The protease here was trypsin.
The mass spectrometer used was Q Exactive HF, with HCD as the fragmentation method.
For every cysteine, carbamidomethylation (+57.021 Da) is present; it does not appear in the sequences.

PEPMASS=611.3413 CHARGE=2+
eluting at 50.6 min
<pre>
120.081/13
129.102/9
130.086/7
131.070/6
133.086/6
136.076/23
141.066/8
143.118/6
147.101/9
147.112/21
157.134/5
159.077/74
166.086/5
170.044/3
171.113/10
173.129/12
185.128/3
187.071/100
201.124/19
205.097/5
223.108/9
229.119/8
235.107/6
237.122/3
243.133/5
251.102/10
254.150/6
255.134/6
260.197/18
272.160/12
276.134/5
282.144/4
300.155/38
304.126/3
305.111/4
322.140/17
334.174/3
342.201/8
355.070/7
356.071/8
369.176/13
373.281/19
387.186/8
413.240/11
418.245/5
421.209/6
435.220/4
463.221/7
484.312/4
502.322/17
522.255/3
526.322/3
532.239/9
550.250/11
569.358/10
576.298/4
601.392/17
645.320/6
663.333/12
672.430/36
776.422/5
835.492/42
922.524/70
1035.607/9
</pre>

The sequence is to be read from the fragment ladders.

The precursor has m/z 611.3413 and charge 2+, which gives a neutral mass of 1220.668 Da.

Start at 19.018 (water plus a proton) and follow the y series from the C-terminus:
y1 147.112: +128.094 = K
y2 260.197: +113.085 = L/I
y3 373.281: +113.084 = L/I
y4 502.322: +129.041 = E
y5 601.392: +99.070 = V
y6 672.430: +71.038 = A
y7 835.492: +163.062 = Y
y8 922.524: +87.032 = S
y9 1035.607: +113.083 = L/I
From the end of the y ladder to the whole peptide (MH+): 186.07 = a gap that could be W, or A + D, or E + G

From a start of one proton (1.007), the b ions read from the N-terminal end:
b? 187.071: +186.064 = a gap that could be W, or A + D, or E + G
b? 300.155: +113.084 = L/I
b? 387.186: +87.031 = S
b? 550.250: +163.064 = Y

From these steps alone: {186.064}LSYAVELLK. Mass does not tell L from I, so L stands for either.

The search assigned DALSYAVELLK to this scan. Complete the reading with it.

186.064 = DA (calculated 186.064)
Total: 1220.665 Da calculated, 1220.668 Da from the precursor.

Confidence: 0.99
Marked peaks:
b2	187.071
a2	159.077
y8	922.524
y7	835.492
b3	300.155
y6	672.430
immonium Y	136.076
y1	147.112
int(LS)	201.124
y3	373.281
y2	260.197
y5	601.392
int(SYA)	322.140
y4	502.322
b4-H2O	369.176
a3	272.160
int(LS-CO)	173.129
b5	550.250
int(AVEL)	413.240
int(AV)	171.113
int(SY)	251.102
b5-H2O	532.239
int(SY-CO)	223.108
y9	1035.607
y1-H2O	129.102
int(VEL)	342.201
b4	387.186
int(VE)	229.119
y1-NH3	130.086
int(YAVE)	463.221
int(SYAV)	421.209
int(AV-CO)	143.118
int(YA)	235.107
int(EL)	243.133
int(AL-CO)	157.134
y7++	418.245
b3-H2O	282.144
y4-H2O	484.312
int(YAV)	334.174
a5	522.255
int(AL)	185.128
int(SYA-H2O)	304.126